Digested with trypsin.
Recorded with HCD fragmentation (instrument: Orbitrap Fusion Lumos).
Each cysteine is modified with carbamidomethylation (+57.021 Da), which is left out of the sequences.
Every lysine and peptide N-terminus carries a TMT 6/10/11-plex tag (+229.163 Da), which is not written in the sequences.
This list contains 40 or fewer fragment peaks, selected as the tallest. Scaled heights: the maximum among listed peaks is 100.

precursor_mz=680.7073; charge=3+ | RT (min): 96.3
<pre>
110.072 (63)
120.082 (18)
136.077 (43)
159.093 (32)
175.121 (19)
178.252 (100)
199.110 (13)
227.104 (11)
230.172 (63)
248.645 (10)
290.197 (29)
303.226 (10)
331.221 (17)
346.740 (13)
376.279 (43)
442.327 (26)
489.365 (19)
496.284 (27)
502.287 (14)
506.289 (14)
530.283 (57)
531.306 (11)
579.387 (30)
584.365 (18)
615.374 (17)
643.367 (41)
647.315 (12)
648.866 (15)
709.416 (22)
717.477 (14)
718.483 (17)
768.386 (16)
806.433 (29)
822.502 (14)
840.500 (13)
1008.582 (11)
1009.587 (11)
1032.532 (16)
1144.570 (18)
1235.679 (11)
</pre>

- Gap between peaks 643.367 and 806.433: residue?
  The observed gap, 163.066, agrees with the residue mass of tyrosine (Y), 163.063.

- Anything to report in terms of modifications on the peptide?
  No modifications to list.

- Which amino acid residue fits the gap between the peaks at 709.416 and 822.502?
  Spacing 113.086 -> leucine or isoleucine (L/I), residue mass 113.084.

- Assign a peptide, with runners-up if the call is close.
  NGEIYPEWLNIHAVR [very high, 99%]

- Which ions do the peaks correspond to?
  m/z 175.121: y1
m/z 709.416: y6
m/z 822.502: y7
m/z 1008.582: y8
m/z 530.283: b3
m/z 643.367: b4
m/z 806.433: b5
m/z 1032.532: b7
m/z 496.284: y8-NH3++
m/z 502.287: a3
m/z 615.374: a4
m/z 110.072: imm(H)
m/z 136.077: imm(Y)
m/z 159.093: imm(W)
m/z 230.172: whole tag
m/z 1009.587: y8 isotope